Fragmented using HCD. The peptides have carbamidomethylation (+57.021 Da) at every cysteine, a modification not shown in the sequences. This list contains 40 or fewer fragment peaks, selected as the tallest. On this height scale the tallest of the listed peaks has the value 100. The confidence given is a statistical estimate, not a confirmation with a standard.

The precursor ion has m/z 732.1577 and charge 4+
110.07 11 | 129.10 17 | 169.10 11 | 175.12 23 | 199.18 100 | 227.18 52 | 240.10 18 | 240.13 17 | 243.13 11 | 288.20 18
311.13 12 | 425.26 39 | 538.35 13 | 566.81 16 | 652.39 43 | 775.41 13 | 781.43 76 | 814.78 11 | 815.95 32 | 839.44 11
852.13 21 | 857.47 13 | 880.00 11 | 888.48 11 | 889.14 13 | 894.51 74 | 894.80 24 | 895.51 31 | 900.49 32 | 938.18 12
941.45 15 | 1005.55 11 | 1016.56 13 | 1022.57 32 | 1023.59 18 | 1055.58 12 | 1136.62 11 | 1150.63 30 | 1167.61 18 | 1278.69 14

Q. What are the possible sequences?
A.
1. ILEQAVYHNVKPAALQQQLENIHLR [0.99]

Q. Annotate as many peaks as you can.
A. 110.07 Imm-H | 169.10 int PA | 175.12 y(1) | 199.18 a(2) | 227.18 b(2) | 240.13 int PAA | 243.13 int LE | 288.20 y(2) | 425.26 y(3) | 538.35 y(4) | 566.81 y(9)-H2O++ | 652.39 y(5) | 781.43 y(6) | 814.78 y(21)+++ | 815.95 y(14)++ | 857.47 y(22)+++ | 880.00 y(15)++ | 894.51 y(7) | 900.49 y(23)+++ | 938.18 y(24)+++ | 1005.55 y(8)-NH3 | 1016.56 b(18)++ | 1022.57 y(8) | 1136.62 y(19)++ | 1150.63 y(9) | 1167.61 b(10) | 1278.69 y(10)

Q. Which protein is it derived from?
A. COMM domain-containing protein 10 (COMMD10, Q9Y6G5), residues 78 to 102.

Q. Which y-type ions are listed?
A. y1, y2, y3, y4, y5, y6, y7, y8, y9, y10, y14, y15, y19, y21, y22, y23 and y24.

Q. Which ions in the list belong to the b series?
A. b2, b10 and b18.